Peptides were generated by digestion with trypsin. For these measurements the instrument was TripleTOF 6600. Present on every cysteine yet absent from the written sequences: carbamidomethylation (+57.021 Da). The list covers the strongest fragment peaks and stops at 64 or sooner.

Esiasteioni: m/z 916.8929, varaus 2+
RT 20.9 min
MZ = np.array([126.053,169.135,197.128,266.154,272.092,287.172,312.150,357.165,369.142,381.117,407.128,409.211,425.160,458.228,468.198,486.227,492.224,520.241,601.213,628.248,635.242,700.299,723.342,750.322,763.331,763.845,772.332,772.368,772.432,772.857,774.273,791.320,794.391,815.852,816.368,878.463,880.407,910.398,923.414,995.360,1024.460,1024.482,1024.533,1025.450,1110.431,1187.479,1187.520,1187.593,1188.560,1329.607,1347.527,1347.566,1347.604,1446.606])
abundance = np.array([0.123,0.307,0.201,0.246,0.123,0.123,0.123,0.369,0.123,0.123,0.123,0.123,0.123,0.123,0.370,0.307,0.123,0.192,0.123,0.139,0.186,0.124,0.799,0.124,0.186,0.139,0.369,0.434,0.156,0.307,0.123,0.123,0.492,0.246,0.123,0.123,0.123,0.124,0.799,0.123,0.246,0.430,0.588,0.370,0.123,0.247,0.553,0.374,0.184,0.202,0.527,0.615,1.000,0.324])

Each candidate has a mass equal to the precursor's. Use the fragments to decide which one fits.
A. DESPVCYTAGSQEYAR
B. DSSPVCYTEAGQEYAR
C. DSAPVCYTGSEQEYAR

Which one? B, DSSPVCYTEAGQEYAR. Series b and y, matched ions: 0 for A, 11 for B and 1 for C.

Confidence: 99%
Assignments: b3-H2O = 272.092; b4-H2O = 369.142; y3 = 409.211; b5-H2O = 468.198; b5 = 486.227; y4-H2O = 520.241; b6-H2O = 628.248; y6 = 723.342; y13-H2O^2 = 763.331; y13-NH3^2 = 763.845; y13^2 = 772.332; y7 = 794.391; y14^2 = 815.852; y8 = 923.414; y9 = 1024.460; b10 = 1110.431; y10 = 1187.520; y11 = 1347.566; y12 = 1446.606